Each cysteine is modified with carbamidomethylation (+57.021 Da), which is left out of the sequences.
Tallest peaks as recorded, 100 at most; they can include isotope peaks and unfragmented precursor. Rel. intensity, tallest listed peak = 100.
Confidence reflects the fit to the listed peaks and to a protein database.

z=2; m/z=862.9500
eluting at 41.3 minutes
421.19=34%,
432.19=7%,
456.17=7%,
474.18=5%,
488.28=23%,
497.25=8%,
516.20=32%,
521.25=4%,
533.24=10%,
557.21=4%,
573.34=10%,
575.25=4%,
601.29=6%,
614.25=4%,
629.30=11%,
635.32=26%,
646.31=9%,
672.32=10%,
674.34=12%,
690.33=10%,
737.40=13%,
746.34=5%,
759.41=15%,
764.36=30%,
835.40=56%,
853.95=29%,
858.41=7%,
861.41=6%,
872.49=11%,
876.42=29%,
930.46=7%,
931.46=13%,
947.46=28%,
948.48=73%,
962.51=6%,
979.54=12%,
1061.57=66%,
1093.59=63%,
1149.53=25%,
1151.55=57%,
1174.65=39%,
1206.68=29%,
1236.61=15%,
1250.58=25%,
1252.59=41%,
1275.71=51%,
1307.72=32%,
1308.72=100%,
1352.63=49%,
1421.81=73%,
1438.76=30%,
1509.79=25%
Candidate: QSAYTLLLAETICNK, probability 0.99
Elemental formula: C75H125N19O25S
Calculated mass: 1723.8815 Da
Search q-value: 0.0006
Measured neutral mass: 1723.885 Da
Peak assignments:
y3 421.19
b4-H2O 432.19
b5-H2O 533.24
y5 635.32
b6-H2O 646.31
y6-H2O 746.34
b7-H2O 759.41
y6 764.36
y7 835.40
parent-H2O²⁺ 853.95
b8-H2O 872.49
y8-H2O 930.46
y8-NH3 931.46
y8 948.48
y9 1061.57
y10 1174.65
y11 1275.71
y12 1438.76
y13 1509.79

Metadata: The sample was prepared from Arabidopsis thaliana. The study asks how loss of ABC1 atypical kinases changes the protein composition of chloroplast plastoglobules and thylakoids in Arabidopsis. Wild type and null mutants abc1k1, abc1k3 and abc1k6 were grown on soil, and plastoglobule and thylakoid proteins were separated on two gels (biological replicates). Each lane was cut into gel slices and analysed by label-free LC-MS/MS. Experimental condition: strain: Col-0; time: 2.5 weeks growth; medium: soil, 16 hour photoperiod. The sample was digested using trypsin. MS used: Q Exactive.